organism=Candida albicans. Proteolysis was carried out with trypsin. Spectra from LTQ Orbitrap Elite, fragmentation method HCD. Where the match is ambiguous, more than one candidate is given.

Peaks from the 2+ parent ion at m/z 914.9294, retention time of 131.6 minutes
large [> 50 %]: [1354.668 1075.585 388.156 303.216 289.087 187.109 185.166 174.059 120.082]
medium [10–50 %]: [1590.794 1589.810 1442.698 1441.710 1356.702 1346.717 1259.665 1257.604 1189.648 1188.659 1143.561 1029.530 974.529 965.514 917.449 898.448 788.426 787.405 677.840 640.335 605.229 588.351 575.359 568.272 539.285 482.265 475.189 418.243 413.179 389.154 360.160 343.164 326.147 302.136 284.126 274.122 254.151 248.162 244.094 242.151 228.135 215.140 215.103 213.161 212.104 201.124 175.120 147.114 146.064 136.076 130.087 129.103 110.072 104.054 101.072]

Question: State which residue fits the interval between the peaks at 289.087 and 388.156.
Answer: They sit 99.069 apart, and that matches valine (V) (residue mass 99.068).

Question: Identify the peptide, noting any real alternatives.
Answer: [Acetyl]-MDVSPNNLEFTGSFTK (confidence 99%)

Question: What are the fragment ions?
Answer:
147.114: y1
248.162: y2
482.265: y4
539.285: y5
640.335: y6
787.405: y7
1029.530: y9
1354.668: y12
677.840: y12++
1441.710: y13
174.059: b1
289.087: b2
388.156: b3
475.189: b4
129.103: y1-H2O
130.087: y1-NH3
146.064: a1
360.160: a3
187.109: int. VS
212.104: int. PN
215.103: int. DV
228.135: int. NL
284.126: int. DVS-H2O
302.136: int. DVS
326.147: int. PNN
413.179: int. SPNN
568.272: int. PNNLE
104.054: immonium M
120.082: immonium F

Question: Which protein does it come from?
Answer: Phosphatidylinositol-binding protein (CAALFM_C604100WA, A0A1D8PQC2), residues 1 to 16.